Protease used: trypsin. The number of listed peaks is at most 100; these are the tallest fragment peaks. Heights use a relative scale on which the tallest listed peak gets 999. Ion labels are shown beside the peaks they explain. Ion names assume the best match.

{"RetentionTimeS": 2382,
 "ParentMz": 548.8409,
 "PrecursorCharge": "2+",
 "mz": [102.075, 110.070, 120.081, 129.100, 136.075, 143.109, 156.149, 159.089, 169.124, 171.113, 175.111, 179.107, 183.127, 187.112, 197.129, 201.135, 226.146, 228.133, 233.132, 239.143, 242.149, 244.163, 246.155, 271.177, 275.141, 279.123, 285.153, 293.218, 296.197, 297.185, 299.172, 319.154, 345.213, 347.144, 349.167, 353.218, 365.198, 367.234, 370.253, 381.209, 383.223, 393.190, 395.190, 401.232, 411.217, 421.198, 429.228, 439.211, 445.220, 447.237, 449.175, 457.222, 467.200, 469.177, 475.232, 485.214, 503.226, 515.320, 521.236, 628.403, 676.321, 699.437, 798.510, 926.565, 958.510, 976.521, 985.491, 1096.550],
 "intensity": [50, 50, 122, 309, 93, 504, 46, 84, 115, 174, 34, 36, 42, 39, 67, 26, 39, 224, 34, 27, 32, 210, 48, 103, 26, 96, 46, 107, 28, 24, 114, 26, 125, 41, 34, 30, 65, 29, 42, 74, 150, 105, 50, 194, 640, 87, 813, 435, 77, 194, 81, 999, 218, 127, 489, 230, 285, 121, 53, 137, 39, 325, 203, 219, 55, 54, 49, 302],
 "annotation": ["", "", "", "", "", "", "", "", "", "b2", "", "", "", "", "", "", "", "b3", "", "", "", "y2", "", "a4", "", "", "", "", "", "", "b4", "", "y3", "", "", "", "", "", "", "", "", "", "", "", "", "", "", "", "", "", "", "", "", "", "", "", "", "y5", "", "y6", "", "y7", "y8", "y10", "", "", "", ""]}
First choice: GLGAVALGITPK
P(correct): 99%
Competing matches: n/a
Modified residues: none
Elemental formula: C50H89N13O14
Precursor mass error: +1.9 ppm
Cleavages seen: 8 of 11
Order not fixed by the main ion series: G1-L2, G8-I9, P11-K12